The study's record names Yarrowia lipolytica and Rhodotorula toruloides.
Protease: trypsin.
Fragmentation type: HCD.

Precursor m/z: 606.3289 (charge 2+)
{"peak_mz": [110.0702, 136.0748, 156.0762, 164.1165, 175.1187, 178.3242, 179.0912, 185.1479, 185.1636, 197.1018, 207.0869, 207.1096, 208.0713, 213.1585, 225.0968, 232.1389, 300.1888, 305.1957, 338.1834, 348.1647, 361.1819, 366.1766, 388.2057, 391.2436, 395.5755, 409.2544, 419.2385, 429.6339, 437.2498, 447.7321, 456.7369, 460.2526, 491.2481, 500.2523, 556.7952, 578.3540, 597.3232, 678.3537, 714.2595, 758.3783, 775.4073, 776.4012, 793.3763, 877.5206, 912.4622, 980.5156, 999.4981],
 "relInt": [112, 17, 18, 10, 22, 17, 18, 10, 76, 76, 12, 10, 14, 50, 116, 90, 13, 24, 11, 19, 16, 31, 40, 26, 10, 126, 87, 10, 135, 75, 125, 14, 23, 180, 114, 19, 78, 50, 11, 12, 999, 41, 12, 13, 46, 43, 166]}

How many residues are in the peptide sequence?
11 residues.

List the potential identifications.
VLSHPAFVEGR
Match confidence: 99%

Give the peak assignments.
110.07 (immonium H), 175.12 (y1), 185.16 (a2), 197.10 (int(SH-CO)), 207.09 (int(SH-H2O)), 213.16 (b2), 225.10 (int(SH)), 232.14 (y2), 300.19 (b3), 338.18 (int(LSH)), 361.18 (y3), 388.21 (y7^2+), 409.25 (a4), 419.24 (b4-H2O), 437.25 (b4), 447.73 (y8-H2O^2+), 456.74 (y8^2+), 460.25 (y4), 491.25 (y9-H2O^2+), 500.25 (y9^2+), 556.80 (y10^2+), 597.32 (precursor-H2O^2+), 678.35 (y6), 758.38 (y7-NH3), 775.41 (y7), 912.46 (y8), 980.52 (b9), 999.50 (y9)